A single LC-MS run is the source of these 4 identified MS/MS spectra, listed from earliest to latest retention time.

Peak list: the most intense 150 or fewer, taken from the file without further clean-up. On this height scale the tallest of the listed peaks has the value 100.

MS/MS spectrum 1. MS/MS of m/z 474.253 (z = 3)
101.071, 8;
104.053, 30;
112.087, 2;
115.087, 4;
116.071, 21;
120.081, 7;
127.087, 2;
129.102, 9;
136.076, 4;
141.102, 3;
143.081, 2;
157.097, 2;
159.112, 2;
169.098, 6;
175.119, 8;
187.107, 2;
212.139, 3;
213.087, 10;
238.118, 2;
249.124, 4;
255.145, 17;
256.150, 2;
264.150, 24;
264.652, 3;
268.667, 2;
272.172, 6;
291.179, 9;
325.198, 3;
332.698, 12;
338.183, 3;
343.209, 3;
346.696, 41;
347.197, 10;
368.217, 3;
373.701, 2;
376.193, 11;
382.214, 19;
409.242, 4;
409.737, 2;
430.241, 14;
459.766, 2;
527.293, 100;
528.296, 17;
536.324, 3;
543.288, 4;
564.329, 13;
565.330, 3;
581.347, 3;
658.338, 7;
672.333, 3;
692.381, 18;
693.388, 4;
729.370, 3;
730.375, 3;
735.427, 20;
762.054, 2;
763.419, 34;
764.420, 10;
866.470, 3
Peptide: PARPAAQAMPSAPR (0.90)
PTMs: none
Molecular formula: C60H101N21O17S
Residues whose order the peaks leave open: P1-A2, P4-A6
Identified fragments:
- immonium Q, 101.071
- immonium M, 104.053
- immonium R-NH3, 112.087
- internal AA-CO, 115.087
- a2, 141.102
- internal AA, 143.081
- b2, 169.098
- y1, 175.119
- y2-NH3, 255.145
- y2-NH3 iso1, 256.150
- y5++, 264.150
- y5++ iso1, 264.652
- y2, 272.172
- b3, 325.198
- b7-NH3++, 338.183
- y3, 343.209
- b7++, 346.696
- b7++ iso1, 347.197
- b8-NH3++, 373.701
- b8++, 382.214
- y4, 430.241
- y5, 527.293
- y5 iso1, 528.296
- b6, 564.329
- b6 iso1, 565.330
- y6, 658.338
- b7, 692.381
- b7 iso1, 693.388
- y7, 729.370
- a8, 735.427
- b8, 763.419
- b8 iso1, 764.420

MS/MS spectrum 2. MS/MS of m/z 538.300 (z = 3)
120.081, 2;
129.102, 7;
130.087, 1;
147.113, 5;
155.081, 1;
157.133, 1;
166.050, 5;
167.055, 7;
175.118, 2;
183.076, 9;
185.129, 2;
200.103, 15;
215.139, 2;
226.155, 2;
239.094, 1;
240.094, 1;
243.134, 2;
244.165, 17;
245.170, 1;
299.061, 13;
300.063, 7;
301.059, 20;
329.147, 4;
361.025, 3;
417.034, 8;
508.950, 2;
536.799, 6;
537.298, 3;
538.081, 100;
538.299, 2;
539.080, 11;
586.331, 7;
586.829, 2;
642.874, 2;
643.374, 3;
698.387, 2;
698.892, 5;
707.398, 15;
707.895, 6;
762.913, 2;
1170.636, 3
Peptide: AQELVGRPFNLGSPK (0.90)
PTMs: none
Molecular formula: C72H117N21O21
Residues whose order the peaks leave open: A1-Q2, V5-S13
Identified fragments:
- immonium F, 120.081
- y1-H2O, 129.102
- y1-NH3, 130.087
- y1, 147.113
- b2-NH3, 183.076
- b2, 200.103
- internal EL-CO, 215.139
- y2-H2O, 226.155
- internal EL, 243.134
- y2, 244.165
- y2 iso1, 245.170
- b3, 329.147
- precursor+++, 538.299
- y11++, 586.331
- y11++ iso1, 586.829
- y12++, 642.874
- y12++ iso1, 643.374
- y13-H2O++, 698.387
- y13++, 707.398
- y13++ iso1, 707.895
- y14-NH3++, 762.913

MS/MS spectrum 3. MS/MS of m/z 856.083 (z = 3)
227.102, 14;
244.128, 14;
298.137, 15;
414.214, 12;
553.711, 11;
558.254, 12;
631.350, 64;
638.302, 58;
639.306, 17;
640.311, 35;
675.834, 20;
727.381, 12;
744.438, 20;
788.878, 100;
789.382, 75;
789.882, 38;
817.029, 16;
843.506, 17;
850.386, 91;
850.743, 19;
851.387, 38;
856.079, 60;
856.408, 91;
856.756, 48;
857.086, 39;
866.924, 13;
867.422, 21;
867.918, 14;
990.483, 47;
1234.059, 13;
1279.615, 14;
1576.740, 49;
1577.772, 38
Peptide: KDQADYIGVPEAGPFKPDHYRY (0.90)
PTMs: none
Molecular formula: C118H168N30O35
Residues whose order the peaks leave open: K1-D2, Q3-D5, Y6-I7, G8-V9, P10-E11, G13-K16, P17-D18, H19-Y22
Identified fragments:
- b2-NH3, 227.102
- b2, 244.128
- internal PEA, 298.137
- b5, 558.254
- y4, 638.302
- y4 iso1, 639.306
- y10++, 640.311
- y11++, 675.834
- y13++, 788.878
- y13++ iso1, 789.382
- y13++ iso2, 789.882
- y6, 850.386
- y6 iso1, 851.387
- precursor+++, 856.079
- precursor+++ iso1, 856.408
- y15++, 866.924
- y15++ iso1, 867.422
- y15++ iso2, 867.918
- b9, 990.483
- y10, 1279.615
- y13, 1576.740

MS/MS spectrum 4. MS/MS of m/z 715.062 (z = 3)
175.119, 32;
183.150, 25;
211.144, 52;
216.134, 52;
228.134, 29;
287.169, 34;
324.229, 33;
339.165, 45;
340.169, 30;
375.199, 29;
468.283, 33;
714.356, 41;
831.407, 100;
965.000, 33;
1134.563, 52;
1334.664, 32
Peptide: SKAPIIVTGAAGFVGYHVAER (0.90)
PTMs: none
Molecular formula: C98H155N27O27
Residues whose order the peaks leave open: S1-K2, P4-A11, G12-V14, G15-V18, A19-E20
Identified fragments:
- y1, 175.119
- internal PI-CO, 183.150
- internal PI, 211.144
- b2, 216.134
- b3, 287.169
- internal PII, 324.229
- y3, 375.199
- y7, 831.407
- y10, 1134.563

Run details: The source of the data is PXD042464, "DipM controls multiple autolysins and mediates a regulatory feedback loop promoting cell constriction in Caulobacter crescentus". In terms of species, the sample is from Caulobacter vibrioides. Experimental condition: strain: NA1000 derivative; material: cells; extract: anti-FLAG co-immunoprecipitation after formaldehyde crosslinking. Protease used: trypsin. Instrument: Q Exactive Plus, HCD.